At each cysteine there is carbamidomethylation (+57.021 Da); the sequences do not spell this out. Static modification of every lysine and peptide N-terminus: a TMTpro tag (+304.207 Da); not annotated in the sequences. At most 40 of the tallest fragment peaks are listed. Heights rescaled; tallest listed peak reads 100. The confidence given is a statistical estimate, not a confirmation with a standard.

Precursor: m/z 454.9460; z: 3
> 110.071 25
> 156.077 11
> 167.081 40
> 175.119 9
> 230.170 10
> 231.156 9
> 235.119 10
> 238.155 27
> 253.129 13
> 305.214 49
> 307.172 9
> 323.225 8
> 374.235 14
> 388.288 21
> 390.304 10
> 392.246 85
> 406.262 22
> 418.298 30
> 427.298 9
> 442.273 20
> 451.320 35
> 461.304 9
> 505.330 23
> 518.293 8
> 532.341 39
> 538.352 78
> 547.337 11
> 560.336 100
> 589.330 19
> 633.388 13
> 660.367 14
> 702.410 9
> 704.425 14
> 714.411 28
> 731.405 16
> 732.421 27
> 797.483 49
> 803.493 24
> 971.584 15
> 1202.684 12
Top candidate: SPASPAPK (prob. 85%); other (prob. 15%)
Taxon: Rattus norvegicus | Precursor neutral mass: 1361.816 Da
Annotated peaks:
451.320 → y1
803.493 → y5
971.584 → y7
392.246 → b1
560.336 → b3
461.304 → a2
532.341 → a3
305.214 → intact tag

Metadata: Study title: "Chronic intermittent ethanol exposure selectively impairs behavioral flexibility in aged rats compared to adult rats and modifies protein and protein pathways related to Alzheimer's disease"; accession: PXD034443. The sample is from Rattus norvegicus. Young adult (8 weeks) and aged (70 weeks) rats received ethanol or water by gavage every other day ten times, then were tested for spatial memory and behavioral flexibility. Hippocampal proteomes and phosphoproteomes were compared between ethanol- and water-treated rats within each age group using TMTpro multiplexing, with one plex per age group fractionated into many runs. Peptides were produced with trypsin as the protease. Data were collected on Q Exactive HF.